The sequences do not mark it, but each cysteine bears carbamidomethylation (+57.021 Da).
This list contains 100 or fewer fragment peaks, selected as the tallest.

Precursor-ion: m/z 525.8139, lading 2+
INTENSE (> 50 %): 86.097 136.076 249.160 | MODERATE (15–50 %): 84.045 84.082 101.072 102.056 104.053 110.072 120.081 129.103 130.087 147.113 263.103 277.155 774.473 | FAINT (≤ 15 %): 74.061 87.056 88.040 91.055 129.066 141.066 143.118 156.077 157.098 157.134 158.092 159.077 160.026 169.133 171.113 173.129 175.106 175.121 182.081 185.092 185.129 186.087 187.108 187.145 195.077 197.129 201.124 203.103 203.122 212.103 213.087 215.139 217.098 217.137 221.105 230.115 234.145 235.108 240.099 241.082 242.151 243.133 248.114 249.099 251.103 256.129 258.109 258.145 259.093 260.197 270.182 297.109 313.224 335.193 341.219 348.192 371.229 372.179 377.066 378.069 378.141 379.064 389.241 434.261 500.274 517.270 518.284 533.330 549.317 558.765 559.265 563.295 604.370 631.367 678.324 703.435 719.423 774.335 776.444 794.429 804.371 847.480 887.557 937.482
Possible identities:
  YLAVAVVTSK: 99%
Modifications: none | Formula: C49H83N11O14 | Share of listed intensity explained: 48% | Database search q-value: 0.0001 | Order not fixed by the main ion series: none
Interpreted peaks: 74.061 (T immonium), 84.082 (K-NH3 immonium), 86.097 (L/I immonium), 129.103 (y(1)-H2O), 130.087 (y(1)-NH3), 136.076 (Y immonium), 147.113 (y(1)), 234.145 (y(2)), 242.151 (internal AVA), 249.160 (a(2)), 270.182 (internal VAV), 277.155 (b(2)), 335.193 (y(3)), 341.219 (internal AVAV), 348.192 (b(3)), 371.229 (internal AVVT), 434.261 (y(4)), 533.330 (y(5)), 604.370 (y(6)), 703.435 (y(7)), 774.473 (y(8)), 887.557 (y(9))
Probably mixed in: QEYLEELK [z=2] - 258.109 (b(2)), 260.197 (y(2)), 389.241 (y(3)), 518.284 (y(4)), 631.367 (y(5)), 794.429 (y(6))

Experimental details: Peptides were generated by digestion with trypsin. Tandem mass spectra were obtained by HCD.